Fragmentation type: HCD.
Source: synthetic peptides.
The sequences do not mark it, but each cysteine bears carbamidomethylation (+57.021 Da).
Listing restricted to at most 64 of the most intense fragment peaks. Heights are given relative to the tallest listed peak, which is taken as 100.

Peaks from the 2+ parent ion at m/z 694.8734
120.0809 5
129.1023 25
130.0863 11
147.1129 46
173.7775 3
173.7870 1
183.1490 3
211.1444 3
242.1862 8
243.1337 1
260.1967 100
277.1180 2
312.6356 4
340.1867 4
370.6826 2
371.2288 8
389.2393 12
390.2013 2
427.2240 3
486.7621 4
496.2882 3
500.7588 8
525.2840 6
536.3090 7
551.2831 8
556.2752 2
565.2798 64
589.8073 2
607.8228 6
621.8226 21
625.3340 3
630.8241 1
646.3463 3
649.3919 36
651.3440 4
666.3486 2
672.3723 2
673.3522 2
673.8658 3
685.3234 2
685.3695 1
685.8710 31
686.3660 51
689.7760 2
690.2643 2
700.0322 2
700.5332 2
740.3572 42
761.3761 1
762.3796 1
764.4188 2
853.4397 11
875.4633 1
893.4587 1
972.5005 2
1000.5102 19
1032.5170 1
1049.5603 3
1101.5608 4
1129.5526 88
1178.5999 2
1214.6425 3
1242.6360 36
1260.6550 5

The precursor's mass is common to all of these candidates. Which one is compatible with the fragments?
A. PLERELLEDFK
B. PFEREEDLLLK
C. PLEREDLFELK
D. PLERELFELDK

Which one? C, PLEREDLFELK.

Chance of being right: 0.99
Identified fragments:
120.0809 → Imm-F
129.1023 → y1-18
130.0863 → y1-17
147.1129 → y1
183.1490 → a2
211.1444 → b2
242.1862 → y2-18
243.1337 → internal LE
260.1967 → y2
277.1180 → internal FE
340.1867 → b3
370.6826 → b6^2+
371.2288 → y3-18
389.2393 → y3
390.2013 → internal LFE
427.2240 → b7^2+
496.2882 → b4
500.7588 → b8^2+
525.2840 → y8^2+
536.3090 → y4
556.2752 → b9-18^2+
565.2798 → b9^2+
589.8073 → y9^2+
621.8226 → b10^2+
625.3340 → b5
646.3463 → y10^2+
649.3919 → y5
685.8710 → prec-18^2+
686.3660 → prec-17^2+
740.3572 → b6
764.4188 → y6
853.4397 → b7
893.4587 → y7
1000.5102 → b8
1049.5603 → y8
1101.5608 → a9
1129.5526 → b9
1178.5999 → y9
1214.6425 → a10
1242.6360 → b10